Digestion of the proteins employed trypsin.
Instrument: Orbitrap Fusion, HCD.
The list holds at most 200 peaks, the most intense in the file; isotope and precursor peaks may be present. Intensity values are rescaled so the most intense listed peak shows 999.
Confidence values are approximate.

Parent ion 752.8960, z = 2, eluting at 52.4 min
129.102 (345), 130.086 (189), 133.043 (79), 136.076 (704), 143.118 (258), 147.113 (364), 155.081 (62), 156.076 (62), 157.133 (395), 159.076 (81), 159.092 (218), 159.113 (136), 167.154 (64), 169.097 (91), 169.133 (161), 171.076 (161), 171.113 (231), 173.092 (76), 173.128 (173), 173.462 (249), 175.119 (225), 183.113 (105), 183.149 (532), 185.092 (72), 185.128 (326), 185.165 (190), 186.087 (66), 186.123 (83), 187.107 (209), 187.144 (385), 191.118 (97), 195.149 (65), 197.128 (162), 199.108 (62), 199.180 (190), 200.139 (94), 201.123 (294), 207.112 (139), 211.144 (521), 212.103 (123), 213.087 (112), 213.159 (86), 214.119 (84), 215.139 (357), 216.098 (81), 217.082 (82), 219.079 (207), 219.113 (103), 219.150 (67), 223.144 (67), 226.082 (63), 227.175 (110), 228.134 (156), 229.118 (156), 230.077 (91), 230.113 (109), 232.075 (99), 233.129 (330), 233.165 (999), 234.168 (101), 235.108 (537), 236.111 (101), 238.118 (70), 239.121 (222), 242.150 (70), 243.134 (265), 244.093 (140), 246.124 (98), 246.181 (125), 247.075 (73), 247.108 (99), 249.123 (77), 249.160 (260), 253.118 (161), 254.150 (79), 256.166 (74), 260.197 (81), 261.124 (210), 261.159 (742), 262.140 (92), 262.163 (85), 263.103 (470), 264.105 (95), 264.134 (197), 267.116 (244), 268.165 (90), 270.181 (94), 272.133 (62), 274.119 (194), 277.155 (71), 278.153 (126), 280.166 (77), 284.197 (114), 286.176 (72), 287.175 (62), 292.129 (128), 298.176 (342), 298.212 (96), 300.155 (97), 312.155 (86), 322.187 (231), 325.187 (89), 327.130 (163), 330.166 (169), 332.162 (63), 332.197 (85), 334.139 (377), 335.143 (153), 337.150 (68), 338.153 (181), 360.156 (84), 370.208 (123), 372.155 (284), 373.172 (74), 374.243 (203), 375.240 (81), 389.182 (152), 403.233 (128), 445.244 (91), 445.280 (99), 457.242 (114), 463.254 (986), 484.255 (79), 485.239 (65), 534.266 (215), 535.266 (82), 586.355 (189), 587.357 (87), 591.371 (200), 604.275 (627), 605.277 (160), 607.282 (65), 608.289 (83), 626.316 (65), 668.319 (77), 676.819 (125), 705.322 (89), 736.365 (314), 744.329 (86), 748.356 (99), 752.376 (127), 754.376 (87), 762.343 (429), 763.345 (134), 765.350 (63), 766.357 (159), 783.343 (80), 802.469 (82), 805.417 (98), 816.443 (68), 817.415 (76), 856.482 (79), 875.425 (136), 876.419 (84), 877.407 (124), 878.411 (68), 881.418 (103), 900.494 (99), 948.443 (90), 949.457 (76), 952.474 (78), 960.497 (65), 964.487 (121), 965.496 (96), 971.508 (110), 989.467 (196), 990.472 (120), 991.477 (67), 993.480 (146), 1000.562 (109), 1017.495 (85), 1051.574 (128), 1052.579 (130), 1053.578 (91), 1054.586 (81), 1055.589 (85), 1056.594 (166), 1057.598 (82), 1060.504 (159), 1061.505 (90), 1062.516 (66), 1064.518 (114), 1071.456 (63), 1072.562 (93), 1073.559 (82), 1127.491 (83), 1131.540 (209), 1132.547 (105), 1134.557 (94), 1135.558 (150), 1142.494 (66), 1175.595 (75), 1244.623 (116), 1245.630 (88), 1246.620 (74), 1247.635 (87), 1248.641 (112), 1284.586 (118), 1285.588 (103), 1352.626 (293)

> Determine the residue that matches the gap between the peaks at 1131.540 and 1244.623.
The observed gap, 113.083, agrees with the residue mass of leucine or isoleucine (L/I), 113.084.

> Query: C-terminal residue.
Residue: lysine (K).

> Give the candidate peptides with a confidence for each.
FIIAANIGTPNDMK 99%

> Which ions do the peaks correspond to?
  147.113 y1
  278.153 y2
  604.275 y5
  705.322 y6
  762.343 y7
  875.425 y8
  989.467 y9
  1060.504 y10
  1131.540 y11
  1244.623 y12
  261.159 b2
  374.243 b3
  445.280 b4
  129.102 y1-H2O
  130.086 y1-NH3
  261.124 y2-NH3
  744.329 y7-H2O
  233.165 a2
  256.166 int IAA
  298.212 int IIA
  327.130 int PND
  370.208 int IAAN
  234.168 a2+i
  262.163 b2+i
  605.277 y5+i
  763.345 y7+i
  990.472 y9+i
  991.477 y9+2i
  1061.505 y10+i
  1062.516 y10+2i
  1132.547 y11+i
  1245.630 y12+i

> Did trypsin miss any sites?
No.

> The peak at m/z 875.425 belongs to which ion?
The signal at m/z 875.425 is annotated y8: the last 8 residues (IGTPNDMK), charge 1+.